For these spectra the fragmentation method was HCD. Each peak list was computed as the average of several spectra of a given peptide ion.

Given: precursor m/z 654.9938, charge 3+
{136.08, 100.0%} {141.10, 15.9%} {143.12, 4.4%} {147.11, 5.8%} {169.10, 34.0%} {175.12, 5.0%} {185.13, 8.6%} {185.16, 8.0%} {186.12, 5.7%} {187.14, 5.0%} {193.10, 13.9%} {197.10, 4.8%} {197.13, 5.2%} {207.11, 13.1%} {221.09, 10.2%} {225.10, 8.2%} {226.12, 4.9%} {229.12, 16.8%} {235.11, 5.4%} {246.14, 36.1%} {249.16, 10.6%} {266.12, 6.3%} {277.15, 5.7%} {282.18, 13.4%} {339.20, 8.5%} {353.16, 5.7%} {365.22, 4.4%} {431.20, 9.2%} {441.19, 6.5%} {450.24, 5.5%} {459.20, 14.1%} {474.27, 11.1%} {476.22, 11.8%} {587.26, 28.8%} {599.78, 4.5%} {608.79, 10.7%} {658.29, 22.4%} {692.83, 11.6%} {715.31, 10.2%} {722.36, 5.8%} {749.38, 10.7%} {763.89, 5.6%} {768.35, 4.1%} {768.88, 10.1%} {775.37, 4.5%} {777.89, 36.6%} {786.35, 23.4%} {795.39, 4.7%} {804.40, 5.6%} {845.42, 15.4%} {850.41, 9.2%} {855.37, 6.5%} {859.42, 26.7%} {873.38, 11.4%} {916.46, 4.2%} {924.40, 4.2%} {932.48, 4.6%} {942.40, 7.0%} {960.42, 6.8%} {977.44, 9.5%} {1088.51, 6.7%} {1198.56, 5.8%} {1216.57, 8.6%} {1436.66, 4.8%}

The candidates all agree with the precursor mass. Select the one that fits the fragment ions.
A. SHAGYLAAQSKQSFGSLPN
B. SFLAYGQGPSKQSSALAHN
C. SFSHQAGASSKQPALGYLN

Choose C, SFSHQAGASSKQPALGYLN. Matched b and y fragment ions: 3 for A, 1 for B and 16 for C.

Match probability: 99%
Peak annotations: {"imm(Y)": 136.08, "internal PA-CO": 141.10, "internal PA": 169.10, "internal AL": 185.13, "internal GY-CO": 193.10, "internal SH-CO": 197.10, "a2": 207.11, "internal GY": 221.09, "internal SH": 225.10, "internal QP": 226.12, "y2-NH3": 229.12, "b2": 235.11, "y2": 246.14, "internal YL-CO": 249.16, "internal HQ": 266.12, "internal YL": 277.15, "internal PAL": 282.18, "internal PALG": 339.20, "internal SHQ": 353.16, "a4": 431.20, "b4-H2O": 441.19, "b4": 459.20, "b5": 587.26, "b12-H2O++": 599.78, "b12++": 608.79, "b6": 658.29, "b14++": 692.83, "b7": 715.31, "b15++": 749.38, "b8-H2O": 768.35, "b16-H2O++": 768.88, "b16++": 777.89, "b8": 786.35, "b17-H2O++": 850.41, "b9-H2O": 855.37, "b17++": 859.42, "b9": 873.38, "b10-H2O": 942.40, "b10": 960.42, "b11": 1088.51, "b12-H2O": 1198.56, "b12": 1216.57}